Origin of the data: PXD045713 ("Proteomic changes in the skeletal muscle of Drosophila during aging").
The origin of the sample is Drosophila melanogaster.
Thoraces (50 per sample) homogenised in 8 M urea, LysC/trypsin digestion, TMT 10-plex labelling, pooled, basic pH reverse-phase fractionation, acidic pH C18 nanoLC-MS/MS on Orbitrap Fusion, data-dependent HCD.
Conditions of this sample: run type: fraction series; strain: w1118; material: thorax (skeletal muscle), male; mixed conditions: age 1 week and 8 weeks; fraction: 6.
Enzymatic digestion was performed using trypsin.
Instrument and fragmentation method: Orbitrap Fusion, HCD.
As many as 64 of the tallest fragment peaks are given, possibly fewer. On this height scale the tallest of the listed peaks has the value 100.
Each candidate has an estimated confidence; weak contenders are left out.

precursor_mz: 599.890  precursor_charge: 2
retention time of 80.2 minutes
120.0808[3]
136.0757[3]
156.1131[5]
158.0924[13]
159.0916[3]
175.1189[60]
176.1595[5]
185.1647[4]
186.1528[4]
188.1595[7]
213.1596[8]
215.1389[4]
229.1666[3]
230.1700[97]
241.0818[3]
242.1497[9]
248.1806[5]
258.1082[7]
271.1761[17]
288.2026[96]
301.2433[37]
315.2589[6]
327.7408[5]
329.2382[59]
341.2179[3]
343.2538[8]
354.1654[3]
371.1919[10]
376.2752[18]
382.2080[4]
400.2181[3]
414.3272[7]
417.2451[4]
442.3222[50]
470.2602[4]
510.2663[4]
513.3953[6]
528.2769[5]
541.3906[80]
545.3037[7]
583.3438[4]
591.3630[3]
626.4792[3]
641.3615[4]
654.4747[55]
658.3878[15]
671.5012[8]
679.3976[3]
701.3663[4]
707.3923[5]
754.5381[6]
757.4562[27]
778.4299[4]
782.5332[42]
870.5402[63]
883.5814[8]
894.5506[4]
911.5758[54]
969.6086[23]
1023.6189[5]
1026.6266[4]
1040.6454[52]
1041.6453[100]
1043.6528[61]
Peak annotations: 175.1189 [y1 +R], 288.2026 [y2 +I], 417.2451 [y3 +E], 545.3037 [y4 +Q], 658.3878 [y5 +L], 757.4562 [y6 +V], 870.5402 [y7 +I], 329.2382 [b1 +(tmt)-V], 442.3222 [b2 +I], 541.3906 [b3 +V], 654.4747 [b4 +L], 782.5332 [b5 +Q], 911.5758 [b6 +E], 158.0924 [y1-NH3], 271.1761 [y2-NH3], 400.2181 [y3-NH3], 528.2769 [y4-NH3], 641.3615 [y5-NH3], 894.5506 [b6-NH3], 301.2433 [a1], 414.3272 [a2], 513.3953 [a3], 626.4792 [a4], 754.5381 [a5], 883.5814 [a6], 185.1647 [IV-CO internal], 213.1596 [IV internal], 242.1497 [LQ internal], 258.1082 [QE internal], 341.2179 [VLQ internal], 371.1919 [LQE internal], 470.2602 [VLQE internal], 230.1700 [intact tag]
ID: (tmt)-VIVLQEIR
P(correct): 99%
PTMs: a TMT 6/10/11-plex tag on the N-terminus
Chemical formula: C52[13C]4H100N13[15N]O14
Monoisotopic mass: 1197.7648 Da
Cleavages seen: 7 of 7